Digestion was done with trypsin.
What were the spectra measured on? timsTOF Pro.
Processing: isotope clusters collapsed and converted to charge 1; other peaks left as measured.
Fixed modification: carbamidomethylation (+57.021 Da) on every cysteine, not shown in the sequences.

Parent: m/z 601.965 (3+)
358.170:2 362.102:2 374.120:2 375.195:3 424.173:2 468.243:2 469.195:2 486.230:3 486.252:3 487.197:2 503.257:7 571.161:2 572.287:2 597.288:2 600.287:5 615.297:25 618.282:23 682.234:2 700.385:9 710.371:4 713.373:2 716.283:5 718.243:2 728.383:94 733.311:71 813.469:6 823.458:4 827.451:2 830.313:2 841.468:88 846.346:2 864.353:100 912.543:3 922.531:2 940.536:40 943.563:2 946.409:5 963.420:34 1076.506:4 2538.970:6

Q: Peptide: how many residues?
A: It has 15 residues.

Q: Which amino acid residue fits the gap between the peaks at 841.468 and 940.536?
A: A gap of 99.068 fits valine (V), residue mass 99.068.

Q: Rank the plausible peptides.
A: KLEDEILVMDDQNNK, confident

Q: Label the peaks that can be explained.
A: y7+ (864.353), b6+ (728.383), b7+ (841.468), y6+ (733.311), b8+ (940.536), y8+ (963.420), b5+ (615.297), y5+ (618.282), a6+ (700.385), y4+ (503.257), a7+ (813.469), y6-NH3+ (716.283), y9+ (1076.506), b7-H2O+ (823.458), b6-H2O+ (710.371), y4-NH3+ (486.230), y3+ (375.195), b4+ (486.252), a8+ (912.543), b8-H2O+ (922.531), int EDE (374.120), y7-H2O+ (846.346), int MDD (362.102), y3-NH3+ (358.170), b5-H2O+ (597.288), b4-H2O+ (468.243)

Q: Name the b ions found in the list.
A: b4, b5, b6, b7 and b8.

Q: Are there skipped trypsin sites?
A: The chain stayed uncut after K1, which makes 1.

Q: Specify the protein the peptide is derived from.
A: Myosin-11 (MYH11, P35749), residues 982 to 996.